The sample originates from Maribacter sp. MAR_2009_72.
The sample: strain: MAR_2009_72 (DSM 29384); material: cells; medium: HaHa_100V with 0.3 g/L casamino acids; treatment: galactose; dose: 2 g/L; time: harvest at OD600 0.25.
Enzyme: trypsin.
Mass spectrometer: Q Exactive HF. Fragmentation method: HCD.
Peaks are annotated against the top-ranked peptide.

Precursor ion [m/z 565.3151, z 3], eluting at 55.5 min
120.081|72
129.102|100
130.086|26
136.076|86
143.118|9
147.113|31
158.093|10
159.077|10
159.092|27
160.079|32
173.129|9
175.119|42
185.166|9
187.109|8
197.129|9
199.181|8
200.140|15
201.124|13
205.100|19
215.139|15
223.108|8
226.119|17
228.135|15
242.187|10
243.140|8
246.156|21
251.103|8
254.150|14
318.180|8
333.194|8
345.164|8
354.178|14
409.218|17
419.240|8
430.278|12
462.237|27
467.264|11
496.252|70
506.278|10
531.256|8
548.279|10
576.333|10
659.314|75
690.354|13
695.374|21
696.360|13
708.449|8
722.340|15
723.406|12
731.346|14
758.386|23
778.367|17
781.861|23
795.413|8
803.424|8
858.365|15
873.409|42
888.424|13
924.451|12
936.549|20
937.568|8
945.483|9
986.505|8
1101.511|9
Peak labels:
136.08  imm. Y
659.31  y5
496.25  y4
873.41  y7
175.12  y1
758.39  y6
246.16  y2
695.37  PQQLLD internal
936.55  b8
409.22  y3
354.18  PQQ internal
467.26  PQQL internal
242.19  b2
158.09  y1-NH3
708.45  b6
986.51  y8
Peptide candidates: {"IKPQQLLDVYSYAR": "confident"}
PTMs: none
Chemical formula: C78H124N20O22
Calculated monoisotopic mass: 1692.9199 Da
Mass error: +2.1 ppm
Backbone bonds with an ion: 9 of 13
Precursor neutral mass: 1692.923 Da
Order not shown by the fragments: I1-K2, P3-L6